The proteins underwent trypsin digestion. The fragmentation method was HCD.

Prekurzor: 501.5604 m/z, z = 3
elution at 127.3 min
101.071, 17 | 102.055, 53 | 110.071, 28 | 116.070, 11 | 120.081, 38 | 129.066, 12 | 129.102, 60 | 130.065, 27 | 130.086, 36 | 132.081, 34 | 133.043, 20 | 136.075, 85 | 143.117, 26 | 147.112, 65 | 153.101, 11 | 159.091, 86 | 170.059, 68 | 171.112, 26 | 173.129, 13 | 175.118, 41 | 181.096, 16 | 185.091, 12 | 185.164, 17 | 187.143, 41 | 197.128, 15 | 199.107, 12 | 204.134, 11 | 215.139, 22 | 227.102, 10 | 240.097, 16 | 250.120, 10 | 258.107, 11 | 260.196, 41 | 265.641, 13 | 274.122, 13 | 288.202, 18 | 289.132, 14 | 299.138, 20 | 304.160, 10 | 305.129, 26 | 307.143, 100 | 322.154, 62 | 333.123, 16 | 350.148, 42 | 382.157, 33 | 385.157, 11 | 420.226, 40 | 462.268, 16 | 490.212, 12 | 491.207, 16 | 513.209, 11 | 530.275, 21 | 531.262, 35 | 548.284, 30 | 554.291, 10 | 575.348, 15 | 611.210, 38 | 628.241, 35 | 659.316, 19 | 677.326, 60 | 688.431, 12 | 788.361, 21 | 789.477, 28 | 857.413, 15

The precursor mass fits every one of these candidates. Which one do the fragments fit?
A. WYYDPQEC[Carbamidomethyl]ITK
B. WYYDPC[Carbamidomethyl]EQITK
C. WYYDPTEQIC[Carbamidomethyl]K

WYYDPTEQIC[Carbamidomethyl]K, option C. Match counts for b and y ions: 4 for A, 4 for B and 8 for C.

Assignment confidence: very high
Explained peaks: 101.071 -> imm Q; 102.055 -> imm E; 129.102 -> y1-H2O; 130.086 -> y1-NH3; 133.043 -> imm C(cam); 136.075 -> imm Y; 147.112 -> y1; 159.091 -> imm W; 289.132 -> y2-H2O; 307.143 -> y2; 322.154 -> a2; 350.148 -> b2; 420.226 -> y3; 513.209 -> b3; 530.275 -> y4-H2O; 531.262 -> y4-NH3; 548.284 -> y4; 628.241 -> b4; 659.316 -> y5-H2O; 677.326 -> y5; 857.413 -> y7-H2O